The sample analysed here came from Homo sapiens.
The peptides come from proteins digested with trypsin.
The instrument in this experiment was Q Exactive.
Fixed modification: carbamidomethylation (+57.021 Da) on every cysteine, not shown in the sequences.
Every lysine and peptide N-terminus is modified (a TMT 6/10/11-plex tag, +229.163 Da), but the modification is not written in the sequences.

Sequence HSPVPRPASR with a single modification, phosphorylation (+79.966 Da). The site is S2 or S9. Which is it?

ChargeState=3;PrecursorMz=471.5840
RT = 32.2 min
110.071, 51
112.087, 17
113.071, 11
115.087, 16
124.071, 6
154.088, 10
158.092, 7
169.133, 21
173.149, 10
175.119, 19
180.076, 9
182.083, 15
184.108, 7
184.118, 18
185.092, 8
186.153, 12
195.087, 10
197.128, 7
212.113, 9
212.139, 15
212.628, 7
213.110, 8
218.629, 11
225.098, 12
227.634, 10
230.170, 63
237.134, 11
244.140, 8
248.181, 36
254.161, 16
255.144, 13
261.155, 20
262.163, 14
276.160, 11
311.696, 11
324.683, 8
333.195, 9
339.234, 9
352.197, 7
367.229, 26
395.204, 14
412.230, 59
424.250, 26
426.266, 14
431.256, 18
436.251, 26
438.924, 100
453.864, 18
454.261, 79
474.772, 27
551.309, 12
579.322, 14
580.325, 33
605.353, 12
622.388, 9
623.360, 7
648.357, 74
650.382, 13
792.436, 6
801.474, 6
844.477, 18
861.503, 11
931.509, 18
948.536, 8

The modification is on S9: HSPVPRPAS(+79.97)R. With the modification on S9 there is a fit to b2 at 454.261, b3 at 551.309 and b4 at 650.382; with it on S2 there is not.

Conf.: 0.99
Peak annotations: H immonium = 110.071 | R-NH3 immonium = 112.087 | y1-NH3 = 158.092 | internal PV-CO = 169.133 | y1 = 175.119 | b1++ = 184.118 | internal SP = 185.092 | internal PV = 197.128 | b2-H2O++ = 218.629 | b2++ = 227.634 | intact tag = 230.170 | y2-H3PO4 = 244.140 | internal PR = 254.161 | b3++ = 276.160 | y6-H3PO4++ = 333.195 | a1 = 339.234 | b1 = 367.229 | y4-H3PO4 = 412.230 | a2 = 426.266 | y8-H3PO4++ = 431.256 | b2-H2O = 436.251 | p-H3PO4+++ = 438.924 | b2 = 454.261 | y9-H3PO4++ = 474.772 | b3 = 551.309 | a4 = 622.388 | b4 = 650.382 | y8-H3PO4 = 861.503 | y9-H3PO4 = 948.536